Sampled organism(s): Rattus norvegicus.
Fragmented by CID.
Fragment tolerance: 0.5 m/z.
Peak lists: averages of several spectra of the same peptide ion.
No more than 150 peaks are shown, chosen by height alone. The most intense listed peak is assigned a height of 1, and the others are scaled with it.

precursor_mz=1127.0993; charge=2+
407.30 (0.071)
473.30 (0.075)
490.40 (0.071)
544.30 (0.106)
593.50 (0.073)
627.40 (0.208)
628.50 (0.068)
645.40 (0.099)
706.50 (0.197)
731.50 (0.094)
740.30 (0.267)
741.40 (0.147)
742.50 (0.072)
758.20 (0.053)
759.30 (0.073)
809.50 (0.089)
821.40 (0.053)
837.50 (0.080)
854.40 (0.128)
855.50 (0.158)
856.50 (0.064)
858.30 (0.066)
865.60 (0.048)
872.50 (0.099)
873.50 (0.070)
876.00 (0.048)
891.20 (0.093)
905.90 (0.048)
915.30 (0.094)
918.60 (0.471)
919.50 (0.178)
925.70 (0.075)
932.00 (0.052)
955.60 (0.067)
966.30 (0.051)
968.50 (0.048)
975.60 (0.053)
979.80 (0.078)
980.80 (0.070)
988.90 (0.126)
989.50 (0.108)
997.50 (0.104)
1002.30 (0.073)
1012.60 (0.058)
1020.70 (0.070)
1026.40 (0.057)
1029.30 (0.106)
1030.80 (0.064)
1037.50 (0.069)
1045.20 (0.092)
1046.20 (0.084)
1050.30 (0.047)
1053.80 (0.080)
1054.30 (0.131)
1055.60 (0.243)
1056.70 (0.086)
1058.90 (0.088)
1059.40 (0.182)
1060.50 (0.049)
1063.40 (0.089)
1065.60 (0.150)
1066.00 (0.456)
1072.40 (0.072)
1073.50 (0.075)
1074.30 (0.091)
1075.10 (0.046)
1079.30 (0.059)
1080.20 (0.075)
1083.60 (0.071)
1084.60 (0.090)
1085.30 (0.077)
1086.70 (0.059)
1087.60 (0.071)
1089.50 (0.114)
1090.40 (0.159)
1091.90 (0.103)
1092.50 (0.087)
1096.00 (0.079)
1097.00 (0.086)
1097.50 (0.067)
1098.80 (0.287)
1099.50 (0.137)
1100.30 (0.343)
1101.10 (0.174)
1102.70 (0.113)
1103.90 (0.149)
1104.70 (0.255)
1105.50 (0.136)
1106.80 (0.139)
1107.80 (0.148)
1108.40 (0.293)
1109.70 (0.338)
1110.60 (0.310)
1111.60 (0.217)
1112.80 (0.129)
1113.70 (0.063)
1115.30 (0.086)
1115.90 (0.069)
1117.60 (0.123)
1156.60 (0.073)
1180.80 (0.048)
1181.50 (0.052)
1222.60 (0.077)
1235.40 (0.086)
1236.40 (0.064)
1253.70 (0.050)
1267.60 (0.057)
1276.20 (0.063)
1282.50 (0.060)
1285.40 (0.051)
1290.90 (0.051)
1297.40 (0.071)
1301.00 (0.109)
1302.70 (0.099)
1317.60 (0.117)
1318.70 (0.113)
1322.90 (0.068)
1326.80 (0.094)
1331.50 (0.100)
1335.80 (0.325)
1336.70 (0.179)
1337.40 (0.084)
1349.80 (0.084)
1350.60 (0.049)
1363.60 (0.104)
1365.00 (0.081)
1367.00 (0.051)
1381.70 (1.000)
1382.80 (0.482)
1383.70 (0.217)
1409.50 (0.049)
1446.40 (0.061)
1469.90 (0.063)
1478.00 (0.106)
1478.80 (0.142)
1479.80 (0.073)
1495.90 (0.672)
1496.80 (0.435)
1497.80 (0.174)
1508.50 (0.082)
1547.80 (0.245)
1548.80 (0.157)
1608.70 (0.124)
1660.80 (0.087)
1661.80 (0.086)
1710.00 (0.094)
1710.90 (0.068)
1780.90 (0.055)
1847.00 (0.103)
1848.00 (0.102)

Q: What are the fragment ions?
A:
407.30  y3+ +FLK
593.50  y5+ +SV
706.50  y6+ +L
821.40  y7+ +D
918.60  y8+ +P
1055.60  y9+ +H
1156.60  y10+ +T
1381.70  y12+ +PQ
1495.90  y13+ +N
1710.00  y15+ +TI
891.20  y16++ +A
955.60  y17++ +E
1029.30  y18++ +F
473.30  b4+
544.30  b5+ +A
645.40  b6+ +T
872.50  b8+ +IN
1097.50  b10+ +PQ
1335.80  b12+ +TH
1547.80  b14+ +PD
1660.80  b15+ +L
1847.00  b17+ +SV
1478.80  y13-NH3+
627.40  b6-H2O+
854.40  b8-H2O+
855.50  b8-NH3+
628.50  b6-H2O+ M+1
856.50  b8-NH3+ M+1
873.50  b8+ M+1
919.50  y8+ M+1
1056.70  y9+ M+1
1336.70  b12+ M+1
1382.80  y12+ M+1
1479.80  y13-NH3+ M+1
1496.80  y13+ M+1
1548.80  b14+ M+1
1661.80  b15+ M+1
1710.90  y15+ M+1
1848.00  b17+ M+1

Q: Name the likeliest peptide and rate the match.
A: PVFEATINPQTHPDLSVFLK
Confidence in the match: 0.99
Close rivals: -

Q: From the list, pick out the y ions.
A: y3, y5, y6, y7, y8, y9, y10, y12, y13, y15, y16, y17 and y18.

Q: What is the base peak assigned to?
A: m/z 1381.70 is assigned as y12+, that is, the last 12 residues (PQTHPDLSVFLK), charge 1+.

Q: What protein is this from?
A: AMP deaminase 1 (Ampd1, P10759), residues 485 to 504.

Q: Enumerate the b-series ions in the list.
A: b4, b5, b6, b8, b10, b12, b14, b15 and b17.